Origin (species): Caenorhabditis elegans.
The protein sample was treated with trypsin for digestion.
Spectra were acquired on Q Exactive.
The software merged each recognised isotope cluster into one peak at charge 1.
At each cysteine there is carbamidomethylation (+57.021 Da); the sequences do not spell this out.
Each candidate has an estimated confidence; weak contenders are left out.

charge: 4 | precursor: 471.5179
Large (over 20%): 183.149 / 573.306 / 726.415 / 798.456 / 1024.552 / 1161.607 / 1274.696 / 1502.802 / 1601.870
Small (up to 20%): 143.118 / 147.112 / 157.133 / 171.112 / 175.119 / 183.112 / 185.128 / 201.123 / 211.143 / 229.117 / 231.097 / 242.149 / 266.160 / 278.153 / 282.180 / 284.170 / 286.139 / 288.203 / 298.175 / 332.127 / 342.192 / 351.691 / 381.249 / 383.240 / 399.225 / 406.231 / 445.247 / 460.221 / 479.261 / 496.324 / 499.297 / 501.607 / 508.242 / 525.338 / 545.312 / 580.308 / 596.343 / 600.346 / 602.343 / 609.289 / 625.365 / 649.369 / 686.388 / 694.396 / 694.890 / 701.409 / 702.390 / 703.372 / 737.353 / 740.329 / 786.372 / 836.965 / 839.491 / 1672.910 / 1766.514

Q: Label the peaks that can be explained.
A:
  175.12 y1
  288.20 y2
  701.41 y5
  798.46 y6
  1024.55 y8
  342.19 y8 3+
  1161.61 y9
  1274.70 y10
  694.40 y11 2+
  1502.80 y12
  501.61 y12 3+
  1601.87 y13
  1672.91 y14
  836.97 y14 2+
  211.14 b2
  282.18 b3
  381.25 b4
  183.15 a2
  143.12 int AV-CO
  157.13 int LA-CO
  171.11 int AV
  185.13 int LA
  201.12 int DL-CO
  229.12 int DL
  286.14 int AVD
  399.23 int LAVD
  479.26 int DLLH
  737.35 int PEPQRE

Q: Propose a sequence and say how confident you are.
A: PLAVDLLHPEPQREIR - confident, 98%

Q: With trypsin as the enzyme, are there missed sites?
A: Missed cleavages: 1; C-terminal to R13.

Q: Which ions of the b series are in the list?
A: b2, b3 and b4.

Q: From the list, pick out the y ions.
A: y1, y2, y5, y6, y8, y9, y10, y11, y12, y13 and y14.

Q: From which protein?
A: Small ribosomal subunit protein eS27 (rps-27, Q9TXP0), residues 2 to 17.